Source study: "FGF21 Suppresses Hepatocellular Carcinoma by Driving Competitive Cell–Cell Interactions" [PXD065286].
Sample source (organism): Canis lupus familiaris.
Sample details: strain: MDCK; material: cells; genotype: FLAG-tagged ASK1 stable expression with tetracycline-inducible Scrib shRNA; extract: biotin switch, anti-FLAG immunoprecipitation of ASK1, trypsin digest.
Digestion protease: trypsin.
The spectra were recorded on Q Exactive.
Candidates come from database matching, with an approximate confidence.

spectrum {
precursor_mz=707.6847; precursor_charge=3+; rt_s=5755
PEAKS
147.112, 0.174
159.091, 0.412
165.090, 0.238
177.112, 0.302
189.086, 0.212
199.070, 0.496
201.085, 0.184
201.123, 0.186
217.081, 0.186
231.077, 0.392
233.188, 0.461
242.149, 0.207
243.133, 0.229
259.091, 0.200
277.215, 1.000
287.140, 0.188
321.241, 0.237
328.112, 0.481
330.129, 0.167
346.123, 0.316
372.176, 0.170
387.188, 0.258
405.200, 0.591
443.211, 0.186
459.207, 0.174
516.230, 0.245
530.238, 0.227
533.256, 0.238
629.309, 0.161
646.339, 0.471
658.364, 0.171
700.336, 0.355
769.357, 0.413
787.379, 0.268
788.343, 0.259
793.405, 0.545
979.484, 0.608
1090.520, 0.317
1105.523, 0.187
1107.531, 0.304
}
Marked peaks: y1+ at 147.11; immonium W at 159.09; a2+ at 189.09; b2-H2O+ at 199.07; int(AE) at 201.09; b2+ at 217.08; int(LQ) at 242.15; int(EL) at 243.13; int(EE) at 259.09; b3-H2O+ at 328.11; int(AEE) at 330.13; b3+ at 346.12; int(EEL) at 372.18; y3-H2O+ at 387.19; y3+ at 405.20; int(ELAE) at 443.21; b4+ at 459.21; y4-NH3+ at 516.23; b5+ at 530.24; y4+ at 533.26; y5-NH3+ at 629.31; y5+ at 646.34; y6+ at 793.41; y7+ at 979.48; y8-NH3+ at 1090.52; y8+ at 1107.53
Candidate peptides: {"DTELAEELLQWFLQEEK": 0.99}
Molecular formula: C96H145N21O33; Error: +0.4 ppm; Explained intensity: 62%; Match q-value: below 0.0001; Source protein: Clathrin heavy chain (CLTC, A0A8C0MFZ6); Protein positions: 1546-1562; Taxon: Canis lupus; Residues whose order the peaks leave open: D1-T2, E6-L9